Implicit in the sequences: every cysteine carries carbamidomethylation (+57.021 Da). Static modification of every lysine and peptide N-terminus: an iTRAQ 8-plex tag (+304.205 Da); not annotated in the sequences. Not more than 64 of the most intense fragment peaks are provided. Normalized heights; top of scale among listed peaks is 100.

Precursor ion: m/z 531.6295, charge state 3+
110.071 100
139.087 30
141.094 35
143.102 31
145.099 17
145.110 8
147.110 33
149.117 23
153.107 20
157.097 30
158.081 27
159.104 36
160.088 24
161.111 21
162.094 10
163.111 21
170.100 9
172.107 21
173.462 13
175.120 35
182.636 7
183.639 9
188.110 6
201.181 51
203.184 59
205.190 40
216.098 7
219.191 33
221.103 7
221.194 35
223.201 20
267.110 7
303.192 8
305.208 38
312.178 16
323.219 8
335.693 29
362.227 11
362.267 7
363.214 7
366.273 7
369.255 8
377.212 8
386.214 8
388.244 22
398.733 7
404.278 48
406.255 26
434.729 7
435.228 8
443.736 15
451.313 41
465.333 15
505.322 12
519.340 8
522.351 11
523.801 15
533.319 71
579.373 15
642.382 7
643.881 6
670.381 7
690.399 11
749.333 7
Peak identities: 451.31 [y1 +K] | 522.35 [y2 +A] | 579.37 [y3 +G] | 404.28 [b1 +V] | 533.32 [b2 +E] | 670.38 [b3 +H] | 335.69 [b3++] | 386.21 [b4++ +T] | 443.74 [b5++ +N[Deamidated]] | 690.40 [y4-NH3] | 377.21 [b4-H2O++] | 434.73 [b5-H2O++] | 505.32 [a2] | 642.38 [a3] | 110.07 [imm H] | 435.23 [b5-H2O++ isotope]
Peptide: VEHTN[Deamidated]QGAK (90%); VEHTNQ[Deamidated]GAK (5%)
Positional isomers that this scan does not fully resolve.
Modified residues: deamidation on N5; Elemental formula: C54[13C]14H113N19[15N]2O22; Calculated mass: 1591.8779 Da; Precursor error: -7.1 ppm; Order not fixed by the main ion series: none

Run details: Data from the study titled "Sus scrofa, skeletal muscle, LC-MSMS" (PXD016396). The specimen is from Sus scrofa domesticus. Experimental condition: run type: fraction series; strain: Duroc x Landrace x Large White crossbred; material: longissimus dorsi skeletal muscle; multiplexed diets: control (1.31% lysine), lysine deficiency (0.83% lysine), lysine rescue, pooled reference; fraction: 8. enzyme=trypsin. Note that the data were acquired on Orbitrap Fusion with HCD fragmentation.